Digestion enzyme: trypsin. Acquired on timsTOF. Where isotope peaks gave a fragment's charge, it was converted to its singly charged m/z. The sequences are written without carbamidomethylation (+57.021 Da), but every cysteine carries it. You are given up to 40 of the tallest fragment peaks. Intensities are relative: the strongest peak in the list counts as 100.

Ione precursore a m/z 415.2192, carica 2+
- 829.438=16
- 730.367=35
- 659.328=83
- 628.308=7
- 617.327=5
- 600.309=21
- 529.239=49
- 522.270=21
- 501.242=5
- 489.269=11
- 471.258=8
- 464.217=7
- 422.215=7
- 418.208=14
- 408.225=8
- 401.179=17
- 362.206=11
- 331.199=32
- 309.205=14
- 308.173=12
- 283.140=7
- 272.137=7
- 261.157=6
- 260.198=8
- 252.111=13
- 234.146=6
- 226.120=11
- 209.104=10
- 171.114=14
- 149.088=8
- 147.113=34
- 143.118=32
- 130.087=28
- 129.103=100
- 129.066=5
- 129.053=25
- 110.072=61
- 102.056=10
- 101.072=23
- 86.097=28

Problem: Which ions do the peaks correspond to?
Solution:
147.113 y(1) +K
261.157 y(2) +N
408.225 y(3) +F
522.270 y(4) +N
659.328 y(5) +H
730.367 y(6) +A
171.114 b(2) +VA
308.173 b(3) +H
422.215 b(4) +N
129.103 y(1)-18
130.087 y(1)-17
143.118 a(2)
829.438 precursor
209.104 internal-AH
252.111 internal-HN
110.072 immonium H

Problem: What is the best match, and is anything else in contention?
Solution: VAHNFNK [99%]